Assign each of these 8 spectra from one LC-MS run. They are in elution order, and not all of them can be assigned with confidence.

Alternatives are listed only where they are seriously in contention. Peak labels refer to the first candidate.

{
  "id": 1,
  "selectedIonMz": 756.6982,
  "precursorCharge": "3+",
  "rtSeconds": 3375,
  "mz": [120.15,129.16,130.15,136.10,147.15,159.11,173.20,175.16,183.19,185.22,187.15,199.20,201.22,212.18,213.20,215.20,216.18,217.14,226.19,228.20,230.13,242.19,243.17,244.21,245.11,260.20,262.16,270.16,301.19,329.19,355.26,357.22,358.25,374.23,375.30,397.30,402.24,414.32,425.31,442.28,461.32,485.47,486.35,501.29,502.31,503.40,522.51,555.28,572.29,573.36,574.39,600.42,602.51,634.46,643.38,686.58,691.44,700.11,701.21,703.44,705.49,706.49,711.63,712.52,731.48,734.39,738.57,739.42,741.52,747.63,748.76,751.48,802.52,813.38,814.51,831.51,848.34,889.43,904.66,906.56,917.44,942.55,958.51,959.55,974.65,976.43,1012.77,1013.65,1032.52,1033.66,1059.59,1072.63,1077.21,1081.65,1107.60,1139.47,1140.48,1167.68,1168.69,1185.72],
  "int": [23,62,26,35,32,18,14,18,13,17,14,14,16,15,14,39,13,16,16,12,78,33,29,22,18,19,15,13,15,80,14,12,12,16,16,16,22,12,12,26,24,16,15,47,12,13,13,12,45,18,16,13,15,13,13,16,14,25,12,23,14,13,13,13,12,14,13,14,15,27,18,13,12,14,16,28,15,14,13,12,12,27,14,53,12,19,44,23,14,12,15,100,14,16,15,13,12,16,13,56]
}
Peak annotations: y1 at 147.15, y2 at 262.16, y3 at 375.30, y4 at 503.40, y5 at 602.51, y6 at 731.48, y7 at 802.52, y8 at 917.44, y9 at 1032.52, y15^2 at 904.66, y17^2 at 1012.77, y18^2 at 1077.21, b5 at 572.29, b8 at 958.51, y1-H2O at 129.16, a2 at 215.20, immonium Y at 136.10, b5 M+1 at 573.36, y9 M+1 at 1033.66
Best candidate: LESELDRDIYDDAEVQLDK as its M+2 isotope
Certainty: 99%

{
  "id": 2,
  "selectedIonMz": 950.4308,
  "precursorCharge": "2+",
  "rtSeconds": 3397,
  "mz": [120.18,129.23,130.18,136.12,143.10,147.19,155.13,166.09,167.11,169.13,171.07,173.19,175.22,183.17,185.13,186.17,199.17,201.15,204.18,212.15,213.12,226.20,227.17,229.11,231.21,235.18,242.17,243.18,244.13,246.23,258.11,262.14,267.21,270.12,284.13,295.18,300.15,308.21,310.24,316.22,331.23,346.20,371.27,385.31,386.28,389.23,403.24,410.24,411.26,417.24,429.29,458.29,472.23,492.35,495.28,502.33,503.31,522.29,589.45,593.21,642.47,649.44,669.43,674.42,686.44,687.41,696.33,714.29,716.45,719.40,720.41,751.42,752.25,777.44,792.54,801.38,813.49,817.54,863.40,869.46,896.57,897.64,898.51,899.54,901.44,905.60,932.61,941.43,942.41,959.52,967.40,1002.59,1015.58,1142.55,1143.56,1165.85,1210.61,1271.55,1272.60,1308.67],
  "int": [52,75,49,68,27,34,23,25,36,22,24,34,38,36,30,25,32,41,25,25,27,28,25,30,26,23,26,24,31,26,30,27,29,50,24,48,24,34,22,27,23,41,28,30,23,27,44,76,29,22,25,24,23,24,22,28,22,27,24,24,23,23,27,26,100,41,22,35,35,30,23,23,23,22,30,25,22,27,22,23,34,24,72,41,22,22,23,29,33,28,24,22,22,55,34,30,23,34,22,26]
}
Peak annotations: y1 at 147.19, y3 at 403.24, y4 at 502.33, y5 at 589.45, y6 at 686.44, y7 at 801.38, y8 at 898.51, y10 at 1142.55, b2 at 295.18, b3 at 410.24, y3-H2O at 385.31, y6-NH3 at 669.43, a2 at 267.21, a4 at 495.28, b3 M+1 at 411.26, y6 M+1 at 687.41, y8 M+1 at 899.54, y10 M+1 at 1143.56
Best candidate: M[Oxidation]FDISFEDPDPSVQQK as its M+1 isotope
Certainty: 99%

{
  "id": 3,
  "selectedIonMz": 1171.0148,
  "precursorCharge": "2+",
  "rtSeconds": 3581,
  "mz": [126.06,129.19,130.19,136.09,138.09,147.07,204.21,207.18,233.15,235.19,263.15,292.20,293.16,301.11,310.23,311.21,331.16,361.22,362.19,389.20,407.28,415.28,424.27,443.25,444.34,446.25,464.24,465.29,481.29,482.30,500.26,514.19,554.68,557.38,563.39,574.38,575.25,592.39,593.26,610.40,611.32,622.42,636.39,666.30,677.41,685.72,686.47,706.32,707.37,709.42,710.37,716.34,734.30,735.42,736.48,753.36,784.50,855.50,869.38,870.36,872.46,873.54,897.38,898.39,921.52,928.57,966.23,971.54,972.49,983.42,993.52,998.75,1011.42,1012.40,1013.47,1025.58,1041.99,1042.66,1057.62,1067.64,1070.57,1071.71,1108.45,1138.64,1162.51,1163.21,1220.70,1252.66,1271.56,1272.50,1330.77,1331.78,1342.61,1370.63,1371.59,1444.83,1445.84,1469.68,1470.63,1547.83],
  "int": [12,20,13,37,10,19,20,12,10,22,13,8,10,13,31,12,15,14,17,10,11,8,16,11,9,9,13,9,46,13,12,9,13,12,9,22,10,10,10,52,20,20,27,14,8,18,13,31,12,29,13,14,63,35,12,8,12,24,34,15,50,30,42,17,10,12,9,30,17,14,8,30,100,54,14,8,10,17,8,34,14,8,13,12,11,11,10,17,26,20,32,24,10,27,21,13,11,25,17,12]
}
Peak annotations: y1 at 147.07, y2 at 310.23, y3 at 424.27, y4 at 481.29, y5 at 610.40, y6 at 709.42, y7 at 872.46, y8 at 971.54, y9 at 1070.57, y11 at 1330.77, y12 at 1444.83, y15^2 at 921.52, y17^2 at 998.75, b4 at 443.25, b5 at 500.26, b7 at 734.30, b8 at 897.38, b9 at 1011.42, b10 at 1108.45, b11 at 1271.56, b12 at 1370.63, b13 at 1469.68, y1-H2O at 129.19, y2-H2O at 292.20, y2-NH3 at 293.16, y3-NH3 at 407.28, y4-NH3 at 464.24, b7-H2O at 716.34, a4 at 415.28, a7 at 706.32, a8 at 869.38, a9 at 983.42, a12 at 1342.61, immonium Y at 136.09, y4 M+1 at 482.30, y5 M+1 at 611.32, y6 M+1 at 710.37, b7 M+1 at 735.42, y7 M+1 at 873.54, b8 M+1 at 898.39, y8 M+1 at 972.49, b9 M+1 at 1012.40, y9 M+1 at 1071.71, b11 M+1 at 1272.50, y11 M+1 at 1331.78, b12 M+1 at 1371.59, y12 M+1 at 1445.84, b13 M+1 at 1470.63
Best candidate: C[Pyro-carbamidomethyl]DSPGPHYNPYVVYVEGNYK
Certainty: 75%

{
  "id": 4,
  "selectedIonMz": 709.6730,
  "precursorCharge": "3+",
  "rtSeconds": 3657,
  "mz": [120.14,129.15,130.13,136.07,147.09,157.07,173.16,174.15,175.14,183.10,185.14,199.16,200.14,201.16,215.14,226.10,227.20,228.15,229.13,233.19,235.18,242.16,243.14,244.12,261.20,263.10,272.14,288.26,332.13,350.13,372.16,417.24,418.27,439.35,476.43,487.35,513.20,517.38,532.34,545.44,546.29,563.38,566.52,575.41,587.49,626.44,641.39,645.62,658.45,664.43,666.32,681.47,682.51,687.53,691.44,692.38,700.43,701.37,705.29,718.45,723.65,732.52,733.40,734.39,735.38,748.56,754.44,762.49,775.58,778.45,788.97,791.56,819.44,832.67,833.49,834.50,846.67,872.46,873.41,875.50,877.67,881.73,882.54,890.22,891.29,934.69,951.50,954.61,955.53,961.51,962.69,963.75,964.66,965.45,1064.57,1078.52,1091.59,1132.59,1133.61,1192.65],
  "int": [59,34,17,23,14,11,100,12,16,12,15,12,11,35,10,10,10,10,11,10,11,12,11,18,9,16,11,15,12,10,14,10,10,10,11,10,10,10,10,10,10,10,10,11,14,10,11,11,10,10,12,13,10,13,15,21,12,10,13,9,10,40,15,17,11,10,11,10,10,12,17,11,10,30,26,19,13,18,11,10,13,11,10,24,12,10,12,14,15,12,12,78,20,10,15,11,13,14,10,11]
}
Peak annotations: y1 at 175.14, y2 at 288.26, y4 at 546.29, y6 at 833.49, y7 at 961.51, y9 at 1132.59, y13^2 at 788.97, y14^2 at 832.67, y15^2 at 890.22, y16^2 at 963.75, b2 at 201.16, a2 at 173.16, y3 or y6^2 at 417.24, y12^2 or y5 at 732.52, immonium F at 120.14, y9 M+1 at 1133.61
Best candidate: TVFDSITDDGNKTWEELR as its M+1 isotope
Certainty: 99%

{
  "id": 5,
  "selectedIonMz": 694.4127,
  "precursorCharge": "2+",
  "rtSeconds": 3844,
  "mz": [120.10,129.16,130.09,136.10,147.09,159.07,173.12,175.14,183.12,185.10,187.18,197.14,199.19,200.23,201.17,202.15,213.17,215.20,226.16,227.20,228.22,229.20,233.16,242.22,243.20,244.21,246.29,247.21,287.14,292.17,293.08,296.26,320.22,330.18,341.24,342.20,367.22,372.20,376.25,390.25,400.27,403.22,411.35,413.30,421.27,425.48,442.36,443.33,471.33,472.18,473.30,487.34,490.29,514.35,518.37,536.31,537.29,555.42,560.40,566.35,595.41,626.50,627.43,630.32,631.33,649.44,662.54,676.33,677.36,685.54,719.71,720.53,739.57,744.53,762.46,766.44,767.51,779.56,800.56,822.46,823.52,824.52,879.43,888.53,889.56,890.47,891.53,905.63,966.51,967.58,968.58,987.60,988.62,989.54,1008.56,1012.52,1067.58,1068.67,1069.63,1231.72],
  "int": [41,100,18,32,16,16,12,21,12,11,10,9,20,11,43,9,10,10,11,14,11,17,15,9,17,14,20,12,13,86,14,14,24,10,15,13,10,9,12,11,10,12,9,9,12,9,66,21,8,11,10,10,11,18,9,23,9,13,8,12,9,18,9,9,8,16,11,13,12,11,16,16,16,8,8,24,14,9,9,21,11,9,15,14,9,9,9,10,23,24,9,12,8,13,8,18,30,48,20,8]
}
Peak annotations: y1 at 147.09, y2 at 246.29, y4 at 442.36, y5 at 555.42, y6 at 626.50, y7 at 739.57, y9 at 967.58, y10 at 1068.67, y11 at 1231.72, b2 at 320.22, b3 at 421.27, b4 at 536.31, b5 at 649.44, b6 at 762.46, y2-NH3 at 229.20, b3-H2O at 403.22, b4-H2O at 518.37, a1 at 129.16, a2 at 292.17, precursor-H2O^2 at 685.54, immonium Y at 136.10, y4 M+1 at 443.33, b4 M+1 at 537.29, y6 M+1 at 627.43, y9 M+1 at 968.58, y10 M+1 at 1069.63
Best candidate: [Carbamidomethyl]-VYTDLLAIPVVK
Certainty: 85%

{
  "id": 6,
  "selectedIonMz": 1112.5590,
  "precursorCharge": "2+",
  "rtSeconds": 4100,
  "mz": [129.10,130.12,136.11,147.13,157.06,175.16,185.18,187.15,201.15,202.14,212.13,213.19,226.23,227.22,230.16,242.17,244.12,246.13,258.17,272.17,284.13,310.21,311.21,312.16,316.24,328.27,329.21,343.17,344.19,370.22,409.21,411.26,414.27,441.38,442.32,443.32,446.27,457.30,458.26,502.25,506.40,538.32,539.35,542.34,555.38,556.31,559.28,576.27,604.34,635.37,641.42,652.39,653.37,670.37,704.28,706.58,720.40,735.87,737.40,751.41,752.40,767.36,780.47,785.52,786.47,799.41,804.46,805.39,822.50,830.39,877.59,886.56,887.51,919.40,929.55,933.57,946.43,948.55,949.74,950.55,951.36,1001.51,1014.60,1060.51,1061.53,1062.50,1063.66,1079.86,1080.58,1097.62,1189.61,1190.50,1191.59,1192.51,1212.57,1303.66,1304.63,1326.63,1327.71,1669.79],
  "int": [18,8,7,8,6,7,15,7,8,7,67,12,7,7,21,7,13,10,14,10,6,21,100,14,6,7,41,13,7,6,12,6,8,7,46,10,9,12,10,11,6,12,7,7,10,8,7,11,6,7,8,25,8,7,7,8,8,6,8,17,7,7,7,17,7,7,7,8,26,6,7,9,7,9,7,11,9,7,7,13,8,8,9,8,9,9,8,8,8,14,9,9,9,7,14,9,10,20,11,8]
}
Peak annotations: y1 at 147.13, y2 at 310.21, y3 at 409.21, y4 at 538.32, y6 at 751.41, y7 at 822.50, y8 at 950.55, y9 at 1097.62, y10 at 1212.57, y11 at 1326.63, y12^2 at 720.40, y14 at 1669.79, y16^2 at 948.55, b1 at 129.10, b2 at 230.16, b3 at 329.21, b4 at 442.32, b5 at 555.38, b6 at 670.37, b7 at 785.52, y5-NH3 at 635.37, y7-H2O at 804.46, y7-NH3 at 805.39, y8-NH3 at 933.57, y9-NH3 at 1080.58, b2-H2O at 212.13, b3-H2O at 311.21, b7-H2O at 767.36, a4 at 414.27, y5 or b6-H2O at 652.39, immonium Y at 136.11, b4 M+1 at 443.32, y6 M+1 at 752.40, b7 M+1 at 786.47, y8 M+1 at 951.36, y11 M+1 at 1327.71
Best candidate: [Carbamidomethyl]-ATVLLDDINDFQAVNEVYK
Certainty: 85%

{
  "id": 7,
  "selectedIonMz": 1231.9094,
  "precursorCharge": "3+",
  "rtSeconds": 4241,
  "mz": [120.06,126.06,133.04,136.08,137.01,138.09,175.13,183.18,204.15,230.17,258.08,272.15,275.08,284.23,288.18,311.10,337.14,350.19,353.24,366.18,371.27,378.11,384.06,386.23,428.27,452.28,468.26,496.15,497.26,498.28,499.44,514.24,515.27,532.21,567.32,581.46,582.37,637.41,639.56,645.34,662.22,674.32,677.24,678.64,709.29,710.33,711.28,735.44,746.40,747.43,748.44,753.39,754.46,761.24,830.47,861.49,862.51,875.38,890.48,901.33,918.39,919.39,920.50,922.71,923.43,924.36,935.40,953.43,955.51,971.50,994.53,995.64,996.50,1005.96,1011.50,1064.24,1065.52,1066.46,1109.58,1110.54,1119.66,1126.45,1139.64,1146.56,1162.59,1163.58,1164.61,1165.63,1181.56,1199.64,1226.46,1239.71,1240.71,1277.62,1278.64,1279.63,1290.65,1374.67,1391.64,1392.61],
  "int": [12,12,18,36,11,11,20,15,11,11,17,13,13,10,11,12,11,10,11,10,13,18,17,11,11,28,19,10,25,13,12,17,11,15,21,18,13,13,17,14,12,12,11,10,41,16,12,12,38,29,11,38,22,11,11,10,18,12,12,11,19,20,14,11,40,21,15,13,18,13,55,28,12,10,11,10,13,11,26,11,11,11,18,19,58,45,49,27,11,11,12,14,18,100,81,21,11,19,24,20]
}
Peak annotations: y1 at 175.13, y3 at 452.28, y4 at 567.32, y5 at 753.39, y7 at 923.43, y8 at 994.53, y9 at 1109.58, y11 at 1277.62, y12 at 1391.64, b8 at 935.40, b10 at 1164.61, b13^2 at 709.29, y10-H2O at 1162.59, y12-NH3 at 1374.67, b3-NH3 at 353.24, b5-NH3 at 645.34, b8-NH3 at 918.39, b10-H2O at 1146.56, immonium Y at 136.08, y5 M+1 at 754.46, y7 M+1 at 924.36, y9 M+1 at 1110.54, y10-H2O M+1 at 1163.58, b10 M+1 at 1165.63, y11 M+1 at 1278.64, y12 M+1 at 1392.61
Best candidate: LQQEYADSQTPVGVDLSTGEALNPADAGIWDNYR
Certainty: 90%

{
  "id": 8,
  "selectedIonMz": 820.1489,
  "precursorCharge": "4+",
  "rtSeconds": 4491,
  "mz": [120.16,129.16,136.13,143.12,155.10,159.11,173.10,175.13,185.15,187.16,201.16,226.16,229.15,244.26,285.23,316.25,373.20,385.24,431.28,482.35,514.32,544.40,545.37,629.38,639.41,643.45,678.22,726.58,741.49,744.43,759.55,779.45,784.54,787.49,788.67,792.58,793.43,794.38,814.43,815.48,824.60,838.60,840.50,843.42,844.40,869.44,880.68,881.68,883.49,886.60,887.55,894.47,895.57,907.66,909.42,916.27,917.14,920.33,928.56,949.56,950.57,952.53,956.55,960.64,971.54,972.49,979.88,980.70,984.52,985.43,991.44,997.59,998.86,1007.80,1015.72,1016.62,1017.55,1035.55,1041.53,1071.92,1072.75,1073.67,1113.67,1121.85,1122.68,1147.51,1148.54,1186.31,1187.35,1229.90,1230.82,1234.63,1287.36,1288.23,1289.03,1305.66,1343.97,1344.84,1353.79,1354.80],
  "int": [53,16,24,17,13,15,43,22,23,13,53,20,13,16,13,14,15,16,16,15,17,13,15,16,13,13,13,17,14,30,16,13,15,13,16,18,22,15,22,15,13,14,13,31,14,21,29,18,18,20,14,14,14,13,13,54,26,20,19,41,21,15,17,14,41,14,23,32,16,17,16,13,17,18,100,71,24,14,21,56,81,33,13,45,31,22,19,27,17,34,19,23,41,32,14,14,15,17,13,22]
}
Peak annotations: y6 at 869.44, y7 at 984.52, y8 at 1147.51, y14^2 at 916.27, y15^2 at 979.88, y16^2 at 1015.72, y17^2 at 1071.92, y18^2 at 1121.85, y19^2 at 1186.31, y20^2 at 1229.90, y21^2 at 1287.36, y22^2 at 1343.97, b2 at 201.16, b10 at 1035.55, y2-H2O at 285.23, a2 at 173.10, b15^2 or y11^2 at 759.55, b17^2 or y13^2 at 880.68, immonium F at 120.16, immonium Y at 136.13, y8 M+1 at 1148.54
Best candidate: AEFGSVLDSEVIAQALEELKYDEYNC[Carbamidomethyl]RK as its M+1 isotope
Certainty: 98%

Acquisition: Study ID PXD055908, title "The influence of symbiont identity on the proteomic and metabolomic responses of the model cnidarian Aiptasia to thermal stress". The sample was prepared from Exaiptasia diaphana. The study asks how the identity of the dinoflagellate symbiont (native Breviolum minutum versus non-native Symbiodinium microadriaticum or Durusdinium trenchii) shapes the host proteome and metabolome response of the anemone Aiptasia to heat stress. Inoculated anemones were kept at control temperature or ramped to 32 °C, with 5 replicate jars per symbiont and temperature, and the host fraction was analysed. Recorded for this sample: material: host tissue fraction (symbionts removed). The digest was prepared with trypsin. Setup: Orbitrap Fusion Lumos, HCD. The fragment scans are low resolution (about ±0.5 m/z).